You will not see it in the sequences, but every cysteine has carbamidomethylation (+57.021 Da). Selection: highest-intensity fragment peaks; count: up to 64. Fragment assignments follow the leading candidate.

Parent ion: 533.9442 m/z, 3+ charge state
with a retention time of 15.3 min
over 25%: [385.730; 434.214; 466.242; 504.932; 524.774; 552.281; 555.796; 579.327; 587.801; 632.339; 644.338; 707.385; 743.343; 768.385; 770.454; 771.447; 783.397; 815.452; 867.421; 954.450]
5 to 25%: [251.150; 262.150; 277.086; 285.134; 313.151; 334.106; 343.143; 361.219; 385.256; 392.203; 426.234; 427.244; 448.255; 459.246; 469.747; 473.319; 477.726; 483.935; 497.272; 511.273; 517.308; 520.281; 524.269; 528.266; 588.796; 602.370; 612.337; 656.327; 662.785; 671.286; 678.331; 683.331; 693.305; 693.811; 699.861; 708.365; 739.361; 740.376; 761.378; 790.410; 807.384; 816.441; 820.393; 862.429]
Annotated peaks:
313.151  b3+
334.106  GEM[+15.9949] internal
385.730  y7++
426.234  b4+
459.246  y8++
473.319  y4+
497.272  b5+
504.932  y14+++
520.281  y10-CH4SO++
528.266  precursor-NH3+++
552.281  y10++
555.796  y11-CH4SO++
587.801  y11++
602.370  y5+
612.337  y12-CH4SO++
644.338  y12++
683.331  b7+
699.861  y13-NH3++
708.365  y13++
770.454  y7+
Ranking:
* SPQLAGEM[+15.9949]PAELKGR (prob. 0.99)
Modified residues: oxidation on M8
Error: +1.3 ppm
Intensity explained: 35%
Bond coverage: 9 of 14
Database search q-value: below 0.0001
Neutral mass: 1598.811 Da

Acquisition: The sample analysed here came from Myxococcus xanthus DK 1622. The proteins were cleaved with trypsin. The peptide ions were fragmented by HCD; the mass spectrometer was Orbitrap Exploris 480.